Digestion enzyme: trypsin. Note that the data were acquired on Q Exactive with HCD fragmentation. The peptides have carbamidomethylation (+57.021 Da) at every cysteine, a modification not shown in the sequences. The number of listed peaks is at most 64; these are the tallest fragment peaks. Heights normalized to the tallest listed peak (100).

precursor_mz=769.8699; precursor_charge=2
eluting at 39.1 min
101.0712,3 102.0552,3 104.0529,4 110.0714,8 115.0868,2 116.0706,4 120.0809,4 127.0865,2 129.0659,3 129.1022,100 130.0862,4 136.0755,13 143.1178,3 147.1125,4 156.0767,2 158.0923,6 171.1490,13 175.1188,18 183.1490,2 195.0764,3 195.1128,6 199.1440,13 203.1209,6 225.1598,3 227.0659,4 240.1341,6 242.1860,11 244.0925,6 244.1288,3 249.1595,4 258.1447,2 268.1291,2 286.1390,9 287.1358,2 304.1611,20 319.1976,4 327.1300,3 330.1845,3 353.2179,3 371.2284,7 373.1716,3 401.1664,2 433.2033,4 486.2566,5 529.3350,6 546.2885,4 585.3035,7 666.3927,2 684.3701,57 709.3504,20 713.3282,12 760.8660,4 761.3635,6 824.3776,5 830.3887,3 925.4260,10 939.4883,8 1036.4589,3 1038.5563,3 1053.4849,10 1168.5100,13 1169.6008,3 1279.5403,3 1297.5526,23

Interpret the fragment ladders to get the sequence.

The neutral mass is 1537.725 Da for the 2+ precursor at m/z 769.8699.

y ions read from the C-terminal end; the starting point is water plus a proton (19.018):
y1 175.1188: +156.1010 = R
y2 304.1611: +129.0423 = E
y3 433.2033: +129.0422 = E
y4 546.2885: +113.0852 = L/I
y5 709.3504: +163.0619 = Y
y6 824.3776: +115.0272 = D
y7 925.4260: +101.0484 = T
y8 1053.4849: +128.0589 = Q
y9 1168.5100: +115.0251 = D
y10 1297.5526: +129.0426 = E
Taking the last y ion from MH+ leaves 241.18 = a gap (could be K + L/I, in either order)

The b series goes from the N-terminus, and its starting value is a proton (1.007):
b2 242.1860: +241.1787 = a gap (could be K + L/I, in either order)
b3 371.2284: +129.0424 = E
b4 486.2566: +115.0282 = D
b(n) 830.3887: +344.1321 = unidentified residues

What the steps support is <241.1787>EDQTDYLEER; they leave the rest open. Read L as L or I.

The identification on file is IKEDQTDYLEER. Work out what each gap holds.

IK weighs 241.179, for the gap of 241.1787.
The whole peptide comes to 1537.726 Da, against 1537.725 measured.

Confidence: 0.99
Ions assigned:
y1: 175.1188
y2: 304.1611
y3: 433.2033
y4: 546.2885
y5: 709.3504
y6: 824.3776
y7: 925.4260
y8: 1053.4849
y9: 1168.5100
y10: 1297.5526
y11++: 713.3282
b2: 242.1860
b3: 371.2284
b4: 486.2566
b7: 830.3887
y1-NH3: 158.0923
y2-NH3: 287.1358
y8-NH3: 1036.4589
y10-H2O: 1279.5403
b2-NH3: 225.1598
b3-H2O: 353.2179
precursor-H2O++: 760.8660
precursor-NH3++: 761.3635
internal KED: 373.1716
Imm-Q: 101.0712
Imm-E: 102.0552
Imm-Y: 136.0755